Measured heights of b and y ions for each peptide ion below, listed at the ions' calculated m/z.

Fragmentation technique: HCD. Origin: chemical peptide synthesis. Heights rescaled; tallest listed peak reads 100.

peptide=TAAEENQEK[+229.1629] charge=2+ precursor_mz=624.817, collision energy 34
```
173.092;94 b2
244.129;54 b3
373.172;21 b4
376.276;97 y1
502.214;18 b5
505.318;100 y2
633.377;41 y3
747.420;58 y4
876.462;24 y5
```

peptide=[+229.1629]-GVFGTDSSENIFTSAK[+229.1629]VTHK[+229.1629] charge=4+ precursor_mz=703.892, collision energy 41
```
257.171;5 y2^2
287.192;11 b1
376.276;81 y1
386.260;71 b2
513.335;44 y2
533.328;59 b3
535.858;12 y5^2
571.377;28 y6^2
590.350;48 b4
614.382;47 y3
614.893;46 y7^2
665.416;75 y8^2
691.398;33 b5
713.451;16 y4
738.951;100 y9^2
795.493;12 y10^2
806.425;84 b6
852.514;9 y11^2
893.457;29 b7
980.489;21 b8
1109.531;21 b9
1223.574;26 b10
```

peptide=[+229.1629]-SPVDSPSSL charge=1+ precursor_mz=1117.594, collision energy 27
```
317.202;16 b1
403.219;7 y4
490.251;3 y5
513.323;14 b3
628.350;100 b4
715.382;42 b5
801.399;29 y8
899.467;5 b7
986.499;8 b8
```

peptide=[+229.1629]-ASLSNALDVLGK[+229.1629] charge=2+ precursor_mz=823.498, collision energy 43
```
301.207;82 b1
376.276;41 y1
388.239;100 b2
433.297;79 y2
501.323;37 b3
546.381;41 y3
588.355;26 b4
645.450;35 y4
702.398;37 b5
760.477;15 y5
773.435;29 b6
873.561;9 y6
886.520;10 b7
944.598;6 y7
1001.547;54 b8
1058.641;3 y8
1100.615;10 b9
1145.673;5 y9
1213.699;3 b10
1258.757;1 y10
1345.789;2 y11
```

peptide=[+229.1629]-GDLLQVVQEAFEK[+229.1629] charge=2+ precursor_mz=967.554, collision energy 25
```
287.192;8 b1
376.276;83 y1
402.219;100 b2
505.318;35 y2
515.303;45 b3
628.387;79 b4
652.387;41 y3
723.424;58 y4
756.445;72 b5
852.466;42 y5
855.514;98 b6
954.582;77 b7
980.525;74 y6
1079.593;90 y7
1082.641;30 b8
1178.662;49 y8
1211.683;42 b9
1282.720;29 b10
1306.720;48 y9
1419.804;24 y10
1429.789;17 b11
1532.889;39 y11
```

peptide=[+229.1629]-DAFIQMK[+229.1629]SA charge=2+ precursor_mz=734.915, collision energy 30
```
345.197;100 b1
416.234;36 b2
453.768;4 y6^2
534.345;25 y3
563.303;50 b3
646.875;74 b7^2
665.385;27 y4
676.387;53 b4
690.391;57 b8^2
793.444;39 y5
804.445;29 b5
906.528;27 y6
935.486;16 b6
1053.596;17 y7
1124.634;27 y8
```

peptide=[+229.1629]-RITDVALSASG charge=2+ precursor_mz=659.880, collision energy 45
```
163.071;56 y2
234.108;3 y3
386.271;19 b1
407.753;62 b5^2
443.271;91 b6^2
499.813;19 b7^2
543.329;6 b8^2
600.403;6 b3
715.430;100 b4
814.498;37 b5
885.536;44 b6
998.620;3 b7
```

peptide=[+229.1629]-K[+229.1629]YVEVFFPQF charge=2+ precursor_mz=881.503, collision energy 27
```
294.145;5 y2
391.198;100 y3
538.266;15 y4
539.339;12 b5^2
587.428;2 b1
612.873;45 b6^2
685.334;1 y5
686.407;85 b7^2
734.934;6 b8^2
750.491;1 b2
798.963;22 b9^2
849.560;3 b3
978.602;4 b4
1077.671;10 b5
1224.739;21 b6
1371.808;45 b7
```

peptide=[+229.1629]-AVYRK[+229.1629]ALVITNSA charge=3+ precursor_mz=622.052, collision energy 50
```
177.087;68 y2
301.207;91 b1
360.224;14 b4^2
400.276;100 b2
538.853;45 b5^2
563.339;41 b3
574.371;42 b6^2
630.913;67 b7^2
680.447;30 b8^2
719.440;29 b4
1076.698;12 b5
```

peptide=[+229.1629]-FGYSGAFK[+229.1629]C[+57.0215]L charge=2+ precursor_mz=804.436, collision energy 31
```
292.133;6 y2
377.239;83 b1
434.260;39 b2
597.323;52 b3
649.390;39 y3
658.874;100 b8^2
684.355;36 b4
738.889;72 b9^2
741.377;17 b5
796.459;44 y4
812.414;39 b6
867.496;12 y5
924.517;37 y6
959.482;18 b7
1011.549;45 y7
1174.613;15 y8
1231.634;54 y9
```

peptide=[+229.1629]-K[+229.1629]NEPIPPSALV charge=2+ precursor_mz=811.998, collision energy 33
```
231.170;4 y2
486.292;7 y5
520.829;69 b5^2
569.355;18 b6^2
583.345;100 y6
587.428;7 b1
617.882;2 b7^2
661.398;16 b8^2
696.429;2 y7
696.916;26 b9^2
701.471;5 b2
753.458;12 b10^2
793.482;1 y8
830.514;16 b3
927.566;13 b4
1040.651;72 b5
1392.825;1 b9
```

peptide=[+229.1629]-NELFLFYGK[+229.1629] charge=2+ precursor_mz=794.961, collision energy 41
```
344.213;38 b1
376.276;20 y1
433.297;42 y2
473.256;100 b2
586.340;75 b3
596.361;39 y3
733.408;77 b4
743.429;35 y4
846.492;41 b5
856.513;19 y5
993.561;18 b6
1003.581;14 y6
1116.666;5 y7
1156.624;4 b7
1213.646;1 b8
1245.708;2 y8
```

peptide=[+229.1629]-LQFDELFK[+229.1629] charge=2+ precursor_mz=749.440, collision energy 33
```
343.254;82 b1
376.276;100 y1
471.313;61 b2
523.344;46 y2
618.381;20 b3
636.428;29 y3
733.408;86 b4
765.471;79 y4
862.451;39 b5
880.498;24 y5
975.535;34 b6
1027.566;35 y6
1122.603;19 b7
1155.625;36 y7
```

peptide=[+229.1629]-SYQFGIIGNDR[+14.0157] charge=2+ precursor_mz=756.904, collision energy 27
```
189.135;100 y1
304.162;5 y2
317.202;28 b1
418.204;2 y3
475.226;15 y4
480.266;16 b2
588.310;10 y5
608.324;24 b3
701.394;4 y6
755.393;19 b4
758.416;33 y7
812.414;16 b5
905.484;13 y8
925.498;25 b6
1033.542;10 y9
1038.582;16 b7
1095.604;4 b8
1196.606;11 y10
1324.673;31 b10
```